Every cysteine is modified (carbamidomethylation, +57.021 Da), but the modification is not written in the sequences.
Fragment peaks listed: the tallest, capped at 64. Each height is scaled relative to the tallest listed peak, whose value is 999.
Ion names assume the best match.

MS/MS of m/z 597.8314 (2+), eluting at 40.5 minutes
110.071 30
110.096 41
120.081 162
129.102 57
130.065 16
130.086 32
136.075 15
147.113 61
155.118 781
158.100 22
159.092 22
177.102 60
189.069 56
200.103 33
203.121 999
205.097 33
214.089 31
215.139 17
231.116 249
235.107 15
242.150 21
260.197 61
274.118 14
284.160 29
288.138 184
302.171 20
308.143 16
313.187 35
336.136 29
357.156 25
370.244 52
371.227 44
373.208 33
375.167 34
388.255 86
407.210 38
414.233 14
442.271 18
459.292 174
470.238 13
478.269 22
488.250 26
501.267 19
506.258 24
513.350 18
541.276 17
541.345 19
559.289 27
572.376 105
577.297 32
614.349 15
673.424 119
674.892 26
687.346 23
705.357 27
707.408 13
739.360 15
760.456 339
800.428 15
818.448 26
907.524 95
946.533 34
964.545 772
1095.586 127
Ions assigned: 147.113 = y(1); 260.197 = y(2); 388.255 = y(3); 459.292 = y(4); 572.376 = y(5); 673.424 = y(6); 760.456 = y(7); 907.524 = y(8); 964.545 = y(9); 1095.586 = y(10); 231.116 = b(2); 288.138 = b(3); 129.102 = y(1)-H2O; 130.086 = y(1)-NH3; 370.244 = y(3)-H2O; 371.227 = y(3)-NH3; 946.533 = y(9)-H2O; 203.121 = a(2); 177.102 = int(GF-CO); 189.069 = int(MG); 200.103 = int(AQ); 205.097 = int(GF); 215.139 = int(TL); 235.107 = int(FS); 242.150 = int(QL); 284.160 = int(STL-H2O); 302.171 = int(STL); 313.187 = int(LAQ); 336.136 = int(MGF); 373.208 = int(STLA); 414.233 = int(TLAQ); 120.081 = imm F
Possible identities: {"VMGFSTLAQLK": "near certain, 99%"}
PTMs: none | Calculated monoisotopic mass: 1193.6478 Da | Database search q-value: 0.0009 | Protein match: B-cell antigen receptor complex-associated protein beta chain (CD79B, P40259) | Position in protein: 142-152 | Residues whose order the peaks leave open: none

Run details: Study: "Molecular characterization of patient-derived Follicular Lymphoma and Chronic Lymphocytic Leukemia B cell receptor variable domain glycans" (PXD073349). Source species: Homo sapiens. Recorded for this sample: material: B cell receptor immunoglobulin (gel band); isotype: IgM. Proteolysis was carried out with trypsin. Mass spectrometer used: Orbitrap Exploris 480.